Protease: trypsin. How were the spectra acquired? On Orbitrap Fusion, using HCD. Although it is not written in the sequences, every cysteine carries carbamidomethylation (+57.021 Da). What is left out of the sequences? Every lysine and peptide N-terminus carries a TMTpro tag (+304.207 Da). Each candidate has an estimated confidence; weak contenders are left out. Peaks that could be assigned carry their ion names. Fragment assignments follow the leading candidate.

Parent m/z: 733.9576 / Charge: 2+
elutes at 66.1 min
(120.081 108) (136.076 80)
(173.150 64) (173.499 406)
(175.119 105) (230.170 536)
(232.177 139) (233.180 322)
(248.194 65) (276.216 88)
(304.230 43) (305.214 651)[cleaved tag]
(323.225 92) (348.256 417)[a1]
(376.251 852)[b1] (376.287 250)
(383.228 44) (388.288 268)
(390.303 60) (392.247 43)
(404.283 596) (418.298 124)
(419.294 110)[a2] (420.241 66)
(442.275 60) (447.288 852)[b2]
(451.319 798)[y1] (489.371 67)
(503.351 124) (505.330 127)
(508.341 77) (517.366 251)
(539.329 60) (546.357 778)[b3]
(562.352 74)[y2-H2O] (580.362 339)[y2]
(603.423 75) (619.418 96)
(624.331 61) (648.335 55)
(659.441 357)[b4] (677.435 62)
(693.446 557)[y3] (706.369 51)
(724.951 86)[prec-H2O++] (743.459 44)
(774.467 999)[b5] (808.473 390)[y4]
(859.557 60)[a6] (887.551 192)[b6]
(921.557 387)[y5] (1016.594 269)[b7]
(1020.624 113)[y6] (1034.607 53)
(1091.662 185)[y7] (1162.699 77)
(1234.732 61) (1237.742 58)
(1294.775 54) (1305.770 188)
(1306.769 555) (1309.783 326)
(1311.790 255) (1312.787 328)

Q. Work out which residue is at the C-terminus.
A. It is lysine (K).

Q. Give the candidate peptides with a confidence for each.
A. AAVLDLEK
Estimated probability: 0.99

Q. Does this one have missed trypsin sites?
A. Missed sites: 0.

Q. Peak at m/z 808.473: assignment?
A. The annotation at m/z 808.473 is y4, which stands for the last 4 residues (DLEK), charge 1+.

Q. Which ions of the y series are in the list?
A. y1, y2, y3, y4, y5, y6 and y7.

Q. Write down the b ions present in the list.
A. b1, b2, b3, b4, b5, b6 and b7.